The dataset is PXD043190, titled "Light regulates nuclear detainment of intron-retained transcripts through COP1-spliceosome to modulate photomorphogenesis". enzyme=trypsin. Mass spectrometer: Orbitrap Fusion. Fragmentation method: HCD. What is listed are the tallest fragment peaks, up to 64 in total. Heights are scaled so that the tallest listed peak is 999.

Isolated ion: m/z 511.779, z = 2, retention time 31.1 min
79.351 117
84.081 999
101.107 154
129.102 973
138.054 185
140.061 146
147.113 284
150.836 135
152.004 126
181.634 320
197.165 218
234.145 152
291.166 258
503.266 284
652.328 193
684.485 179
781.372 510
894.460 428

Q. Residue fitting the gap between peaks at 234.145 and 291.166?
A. The gap comes to 57.021. The residue that fits is glycine (G), residue mass 57.021.

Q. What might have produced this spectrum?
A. KIEDFVGSK
Posterior probability: 99%
Lower-ranked matches: none

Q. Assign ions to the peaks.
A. 147.11 y1; 234.15 y2; 291.17 y3; 652.33 y6; 781.37 y7; 894.46 y8; 129.10 y1-H2O; 101.11 a1; 503.27 p-NH3^2+; 84.08 immonium K-NH3

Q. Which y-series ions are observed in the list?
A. y1, y2, y3, y6, y7 and y8.

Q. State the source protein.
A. Protein REVEILLE 4 (RVE4, Q6R0G4), residues 72 to 80; number of other genes with the same peptide: 6.